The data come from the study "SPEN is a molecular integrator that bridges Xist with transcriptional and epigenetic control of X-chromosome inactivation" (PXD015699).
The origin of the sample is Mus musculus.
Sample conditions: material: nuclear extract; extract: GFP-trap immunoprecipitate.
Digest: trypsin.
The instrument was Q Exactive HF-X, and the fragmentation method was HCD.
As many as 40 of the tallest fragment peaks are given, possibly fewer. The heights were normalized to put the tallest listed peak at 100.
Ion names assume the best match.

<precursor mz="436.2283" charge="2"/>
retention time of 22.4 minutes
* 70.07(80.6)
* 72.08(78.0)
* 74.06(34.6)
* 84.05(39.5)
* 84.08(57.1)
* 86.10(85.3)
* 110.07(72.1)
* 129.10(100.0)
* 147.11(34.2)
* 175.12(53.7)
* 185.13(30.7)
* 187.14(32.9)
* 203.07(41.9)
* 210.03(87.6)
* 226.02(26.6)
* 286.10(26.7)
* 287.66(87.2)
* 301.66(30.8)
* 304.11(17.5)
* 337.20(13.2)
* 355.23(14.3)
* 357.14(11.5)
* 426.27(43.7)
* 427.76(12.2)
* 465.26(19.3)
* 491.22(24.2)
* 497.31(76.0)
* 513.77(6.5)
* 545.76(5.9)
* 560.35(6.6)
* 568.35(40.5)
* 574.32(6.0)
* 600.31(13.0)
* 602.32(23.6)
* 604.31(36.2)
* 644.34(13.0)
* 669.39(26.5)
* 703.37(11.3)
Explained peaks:
- 185.13: y1
- 355.23: y3
- 426.27: y4
- 497.31: y5
- 568.35: y6
- 669.39: y7
- 203.07: b2
- 304.11: b3
- 286.10: b3-18
- 357.14: b4-18
- 72.08: imm V
- 74.06: imm T
ID: SDTAAAAVR(+10)
Probability: 99%
Precursor error: -1.6 ppm
Bonds covered: 6 of 8
Protein: Ubiquitin-like modifier-activating enzyme 1 (Uba1, Q02053)
Location: 529-537
Neutral mass: 870.442 Da
Stretches of unproven order: S1-D2, A7-V8